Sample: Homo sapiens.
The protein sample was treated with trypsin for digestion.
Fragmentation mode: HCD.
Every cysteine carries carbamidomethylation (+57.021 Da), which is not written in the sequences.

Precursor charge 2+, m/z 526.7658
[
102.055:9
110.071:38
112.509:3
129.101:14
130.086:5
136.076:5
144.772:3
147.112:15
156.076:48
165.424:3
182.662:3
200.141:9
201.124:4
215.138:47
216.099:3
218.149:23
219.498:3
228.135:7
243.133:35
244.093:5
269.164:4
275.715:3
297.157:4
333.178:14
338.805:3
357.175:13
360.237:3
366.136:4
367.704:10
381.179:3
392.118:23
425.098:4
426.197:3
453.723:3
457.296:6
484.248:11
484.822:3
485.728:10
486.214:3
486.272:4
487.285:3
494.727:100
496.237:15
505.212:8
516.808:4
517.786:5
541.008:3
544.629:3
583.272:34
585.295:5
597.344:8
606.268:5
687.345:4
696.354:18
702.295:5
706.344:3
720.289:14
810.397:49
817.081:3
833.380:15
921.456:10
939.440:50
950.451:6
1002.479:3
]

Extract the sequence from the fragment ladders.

In neutral form, the 2+ precursor at m/z 526.7658 has a mass of 1051.517 Da.

Series: y; read from: C-terminus; start: water plus a proton (19.018):
y1 147.112: +128.094 = K
y2 218.149: +71.037 = A
y3 333.178: +115.029 = D
y4 496.237: +163.059 = Y
y5 583.272: +87.035 = S
y6 696.354: +113.082 = L/I
y7 810.397: +114.043 = N
y8 939.440: +129.043 = E
MH+ - last y ion: 113.08 = L/I

Stepping through the b ions from the N-terminus, beginning from a proton (1.007):
b2 243.133: +242.126 = a gap that fits E + L/I, or K + N (order open)
b3 357.175: +114.042 = N

Peptide matched to the spectrum: IENLSYDAK, computed mass 1051.519 Da. The mass differences alone cannot distinguish L from I.

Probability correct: 0.99
Fragment assignments:
imm(E) 102.055
y1-18 129.101
y1-17 130.086
imm(Y) 136.076
y1 147.112
y2-18 200.141
y2-17 201.124
a2 215.138
internal EN-28 216.099
y2 218.149
internal NL 228.135
b2 243.133
internal EN 244.093
y3 333.178
b3 357.175
y4 496.237
y5 583.272
y6 696.354
y7 810.397
y8 939.440